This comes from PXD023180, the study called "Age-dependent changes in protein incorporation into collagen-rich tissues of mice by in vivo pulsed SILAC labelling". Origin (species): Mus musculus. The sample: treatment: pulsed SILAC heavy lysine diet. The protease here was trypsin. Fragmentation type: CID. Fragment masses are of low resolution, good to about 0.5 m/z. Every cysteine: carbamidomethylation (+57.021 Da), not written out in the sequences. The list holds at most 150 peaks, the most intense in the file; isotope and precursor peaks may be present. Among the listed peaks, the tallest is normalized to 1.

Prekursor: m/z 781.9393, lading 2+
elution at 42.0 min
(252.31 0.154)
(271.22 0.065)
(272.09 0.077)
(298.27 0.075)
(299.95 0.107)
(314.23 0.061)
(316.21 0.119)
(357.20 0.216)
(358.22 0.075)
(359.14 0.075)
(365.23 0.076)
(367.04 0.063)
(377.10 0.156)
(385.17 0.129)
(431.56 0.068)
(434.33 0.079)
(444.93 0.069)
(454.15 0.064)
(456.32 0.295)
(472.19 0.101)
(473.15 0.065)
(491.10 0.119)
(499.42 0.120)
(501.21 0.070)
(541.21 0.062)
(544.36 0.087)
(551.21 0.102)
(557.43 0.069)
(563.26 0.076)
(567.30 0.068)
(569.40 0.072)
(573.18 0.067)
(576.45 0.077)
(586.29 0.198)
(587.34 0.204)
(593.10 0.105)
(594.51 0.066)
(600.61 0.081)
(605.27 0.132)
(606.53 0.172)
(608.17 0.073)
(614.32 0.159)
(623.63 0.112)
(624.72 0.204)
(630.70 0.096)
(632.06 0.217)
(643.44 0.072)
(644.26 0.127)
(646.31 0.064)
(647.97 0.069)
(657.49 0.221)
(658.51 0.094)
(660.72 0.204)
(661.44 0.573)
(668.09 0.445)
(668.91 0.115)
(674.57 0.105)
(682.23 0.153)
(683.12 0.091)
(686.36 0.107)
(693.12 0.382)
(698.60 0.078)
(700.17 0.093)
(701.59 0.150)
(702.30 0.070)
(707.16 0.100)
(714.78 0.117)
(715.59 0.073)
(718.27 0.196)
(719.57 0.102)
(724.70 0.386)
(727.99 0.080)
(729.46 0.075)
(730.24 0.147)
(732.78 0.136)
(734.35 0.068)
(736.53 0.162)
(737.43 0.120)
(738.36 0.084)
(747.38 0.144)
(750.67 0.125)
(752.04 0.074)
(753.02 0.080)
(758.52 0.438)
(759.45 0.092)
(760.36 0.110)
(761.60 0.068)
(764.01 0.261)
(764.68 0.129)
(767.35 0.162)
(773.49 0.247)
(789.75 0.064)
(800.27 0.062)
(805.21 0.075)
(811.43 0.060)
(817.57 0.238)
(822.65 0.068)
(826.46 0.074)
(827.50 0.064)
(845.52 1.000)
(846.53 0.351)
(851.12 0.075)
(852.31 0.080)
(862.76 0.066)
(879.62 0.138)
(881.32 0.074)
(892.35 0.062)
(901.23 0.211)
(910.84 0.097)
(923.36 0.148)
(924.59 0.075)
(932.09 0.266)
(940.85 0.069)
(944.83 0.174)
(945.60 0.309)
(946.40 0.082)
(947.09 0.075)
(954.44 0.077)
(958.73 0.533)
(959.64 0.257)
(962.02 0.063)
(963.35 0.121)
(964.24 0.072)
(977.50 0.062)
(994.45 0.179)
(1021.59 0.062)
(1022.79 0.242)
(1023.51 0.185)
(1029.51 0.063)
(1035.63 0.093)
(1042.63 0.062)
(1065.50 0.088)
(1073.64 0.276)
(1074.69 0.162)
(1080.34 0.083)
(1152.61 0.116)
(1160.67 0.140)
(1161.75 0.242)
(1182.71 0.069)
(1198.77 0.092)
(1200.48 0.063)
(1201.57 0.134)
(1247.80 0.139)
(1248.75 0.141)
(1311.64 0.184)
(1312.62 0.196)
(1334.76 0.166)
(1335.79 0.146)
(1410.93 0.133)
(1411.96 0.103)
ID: DLSSSDLSTASK(+6)IVK(+6)
Chance of being right: 0.99
PTMs: a heavy SILAC label on K12 and a heavy SILAC label on K15 | Calculated mass: 1561.8602 Da | Error: +2.5 ppm | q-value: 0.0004 | Organism: Mus musculus | Observed mass: 1561.864 Da | Stretches of unproven order: V14-K15
Ion assignments: 252.31 -> y2 +VK(+6), 365.23 -> y3 +I, 499.42 -> y4 +K(+6), 586.29 -> y5 +S, 657.49 -> y6 +A, 758.52 -> y7 +T, 845.52 -> y8 +S, 958.73 -> y9 +L, 1073.64 -> y10 +D, 1160.67 -> y11 +S, 1247.80 -> y12 +S, 1334.76 -> y13 +S, 668.09 -> y13^2+, 724.70 -> y14^2+ +L, 316.21 -> b3 +DLS, 605.27 -> b6 +SSD, 718.27 -> b7 +L, 977.50 -> b10 +STA, 1311.64 -> b13 +SK(+6)I, 569.40 -> y5-NH3, 298.27 -> b3-H2O, 385.17 -> b4-H2O, 472.19 -> b5-H2O, 658.51 -> y6 iso1, 759.45 -> y7 iso1, 846.53 -> y8 iso1, 959.64 -> y9 iso1, 1074.69 -> y10 iso1, 1335.79 -> y13 iso1